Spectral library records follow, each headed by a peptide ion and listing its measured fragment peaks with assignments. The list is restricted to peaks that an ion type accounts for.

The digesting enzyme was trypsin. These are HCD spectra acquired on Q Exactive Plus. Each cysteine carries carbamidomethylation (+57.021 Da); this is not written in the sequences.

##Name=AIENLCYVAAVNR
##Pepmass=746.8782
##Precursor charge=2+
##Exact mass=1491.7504
peak	M/Z	Intensity	assignment
1	133.043	5	imm C(cam)
2	136.076	6	imm Y
3	143.118	9	int(VA-28)
4	157.134	52	a2
5	171.113	5	int(VA)
6	175.119	15	y1
7	185.129	33	b2
8	200.138	8	int(NL-28)
9	216.099	5	int(EN-28)
10	226.082	9	int(EN-18)
11	228.134	8	int(NL)
12	244.093	17	int(EN)
13	272.134	6	y2-17
14	289.162	11	y2
15	314.174	8	b3
16	339.166	11	int(IEN-18)
17	357.177	14	int(IEN)
18	388.230	9	y3
19	411.188	7	b4-17
20	459.268	17	y4
21	524.273	5	b5-17
22	530.305	47	y5
23	541.297	13	b5
24	629.374	41	y6
25	792.436	61	y7
26	935.437	7	y8-17
27	952.466	100	y8
28	1065.555	31	y9
29	1179.596	29	y10
30	1290.627	4	y11-18
31	1291.600	8	y11-17
32	1308.639	19	y11
END
P(correct): 99%

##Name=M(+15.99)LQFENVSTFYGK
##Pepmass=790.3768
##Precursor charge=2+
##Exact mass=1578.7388
peak	M/Z	Intensity	assignment
1	120.081	40	imm F
2	129.103	43	y1-18
3	130.086	8	y1-17
4	136.076	69	imm Y
5	147.112	30	y1
6	186.124	25	y2-18
7	187.107	17	y2-17
8	197.128	21	b2-64
9	204.134	42	y2
10	233.132	100	a2
11	261.127	40	b2
12	283.139	5	int(NVS-18)
13	301.149	8	int(NVS)
14	325.186	33	b3-64
15	367.197	34	y3
16	389.184	39	b3
17	514.261	10	y4
18	615.310	19	y5
19	651.320	5	y11-18^2
20	651.812	6	y11-17^2
21	702.347	41	y6
22	915.456	6	y8
23	1044.506	10	y9
24	1191.561	8	y10
END
P(correct): 99%

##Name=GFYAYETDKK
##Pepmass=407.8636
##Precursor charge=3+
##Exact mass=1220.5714
peak	M/Z	Intensity	assignment
1	120.081	73	imm F
2	129.102	19	y1-18
3	129.594	1	y2-17^2
4	130.086	3	y1-17
5	136.076	100	imm Y
6	147.113	4	y1
7	177.102	64	a2
8	205.097	6	b2
9	207.113	43	int(YA-28)
10	235.108	16	int(YA)
11	244.130	5	int(DK)
12	257.196	1	y2-18
13	265.117	5	int(YE-28)
14	275.208	17	y2
15	293.114	7	int(YE)
16	327.166	1	int(TDK-18)
17	345.176	3	int(TDK)
18	390.235	2	y3
19	392.196	4	y6^2
20	427.716	4	y7^2
21	491.283	10	y4
22	509.187	2	int(YETD)
23	509.252	1	y8^2
24	602.314	5	y5-18
25	620.326	10	y5
26	765.379	1	y6-18
27	783.388	20	y6
28	854.423	10	y7
END
P(correct): 99%

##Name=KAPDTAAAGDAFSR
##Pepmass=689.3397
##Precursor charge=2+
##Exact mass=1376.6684
peak	M/Z	Intensity	assignment
1	120.080	4	imm F
2	141.102	6	int(AP-28)
3	145.097	1	int(TA-28)
4	158.092	2	y1-17
5	169.097	4	int(AP)
6	173.092	2	int(TA)
7	175.119	20	y1
8	182.129	8	b2-18
9	183.113	7	b2-17
10	185.092	13	int(PD-28)
11	200.139	22	b2
12	213.087	44	int(PD)
13	217.081	3	int(DT)
14	226.117	1	int(TAA-18)
15	244.129	5	int(TAA)
16	245.125	4	y2-17
17	262.151	6	y2
18	284.123	6	int(APD)
19	296.124	15	int(PDT-18)
20	314.134	34	int(PDT)
21	385.172	26	int(APDT)
22	392.194	1	y3-17
23	409.219	4	y3
24	456.209	19	int(PDTAA)
25	474.731	1	y10-18^2
26	480.257	55	y4
27	527.247	10	int(PDTAAA)
28	532.240	2	y11-18^2
29	556.306	2	a6
30	566.293	4	b6-18
31	580.771	23	y12-18^2
32	584.303	1	b6
33	589.776	47	y12^2
34	595.281	8	y5
35	616.287	2	y13-18^2
36	625.293	11	y13^2
37	652.305	60	y6
38	655.344	1	b7
39	680.333	5	precursor-18^2
40	680.826	4	precursor-17^2
41	705.336	2	y7-18
42	723.342	78	y7
43	726.376	1	b8
44	777.354	1	y8-17
45	794.379	92	y8
46	865.416	52	y9
47	898.426	5	b10
48	948.447	4	y10-18
49	966.465	73	y10
50	1063.479	4	y11-18
51	1081.492	41	y11
52	1160.530	4	y12-18
53	1161.528	5	y12-17
54	1178.545	100	y12
55	1249.583	25	y13
END
P(correct): 99%